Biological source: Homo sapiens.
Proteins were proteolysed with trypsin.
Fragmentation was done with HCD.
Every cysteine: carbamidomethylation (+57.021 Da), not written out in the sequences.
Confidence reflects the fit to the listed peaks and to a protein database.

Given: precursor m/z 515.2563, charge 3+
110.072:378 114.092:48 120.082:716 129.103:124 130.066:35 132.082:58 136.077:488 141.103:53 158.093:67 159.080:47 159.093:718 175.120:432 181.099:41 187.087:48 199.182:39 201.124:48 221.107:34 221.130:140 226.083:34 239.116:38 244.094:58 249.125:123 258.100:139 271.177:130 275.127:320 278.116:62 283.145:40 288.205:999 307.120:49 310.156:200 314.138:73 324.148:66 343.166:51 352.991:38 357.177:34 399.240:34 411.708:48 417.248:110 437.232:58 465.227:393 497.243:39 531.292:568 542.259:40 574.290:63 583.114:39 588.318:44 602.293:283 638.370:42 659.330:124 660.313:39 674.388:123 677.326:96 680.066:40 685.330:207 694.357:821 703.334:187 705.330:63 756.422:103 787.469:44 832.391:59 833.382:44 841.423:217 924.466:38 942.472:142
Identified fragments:
- 175.120: y1 +R
- 288.205: y2 +L
- 417.248: y3 +E
- 531.292: y4 +N
- 694.357: y5 +Y
- 841.423: y6 +F
- 703.334: b5
- 685.330: b10++
- 158.093: y1-NH3
- 271.177: y2-NH3
- 399.240: y3-H2O
- 677.326: y5-NH3
- 343.166: b5-H2O++
- 832.391: b6-H2O
- 226.083: int(NE-H2O)
- 244.094: int(NE)
- 275.127: int(HH)
- 278.116: int(YN)
- 324.148: int(WH)
- 357.177: int(NEL)
- 110.072: H immonium
- 120.082: F immonium
- 136.077: Y immonium
- 159.093: W immonium
Candidate: [Acetyl]-IWHHSFYNELR (99%)
Chemical formula: C73H98N20O18 | Calculated mass: 1542.7368 Da | Backbone bonds with an ion: 6 of 10 | Measured neutral mass: 1542.747 Da